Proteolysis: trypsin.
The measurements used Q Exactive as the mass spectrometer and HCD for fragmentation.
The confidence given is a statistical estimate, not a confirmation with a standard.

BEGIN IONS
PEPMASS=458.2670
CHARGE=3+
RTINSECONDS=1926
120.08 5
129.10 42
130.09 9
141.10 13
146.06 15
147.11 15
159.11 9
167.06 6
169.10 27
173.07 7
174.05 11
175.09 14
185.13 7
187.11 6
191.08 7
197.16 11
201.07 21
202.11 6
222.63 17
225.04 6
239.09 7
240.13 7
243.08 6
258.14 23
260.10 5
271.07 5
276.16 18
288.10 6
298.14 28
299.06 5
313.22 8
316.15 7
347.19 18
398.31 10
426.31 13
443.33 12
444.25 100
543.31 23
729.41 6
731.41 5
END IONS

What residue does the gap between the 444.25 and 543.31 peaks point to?
It works out to 99.06, which fits valine (V) (residue mass 99.07).

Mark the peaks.
y1 +K (147.11), y2 +E (276.16), y3 +A (347.19), y4 +P (444.25), y4++ (222.63), y5 +V (543.31), y7 +SV (729.41), b3 +KLA (313.22), b4 +L (426.31), b6 +W[Dioxidation]S (731.41), y1-H2O (129.10), y1-NH3 (130.09), y2-H2O (258.14), a4 (398.31), internal-PA-CO (141.10), internal-SV-CO (159.11), internal-PA (169.10), internal-LA (185.13), internal-SV (187.11), internal-PAE (298.14)

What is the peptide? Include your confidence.
- KLALW[Dioxidation]SVVPAEK [90%]

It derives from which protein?
Membrane-associated protease 1 (RIL182_02785, C7GEE9), residues 64 to 75.

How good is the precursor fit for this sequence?
Compared with the calculated m/z (458.2660), the error amounts to +2.2 ppm.

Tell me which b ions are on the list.
b3, b4 and b6.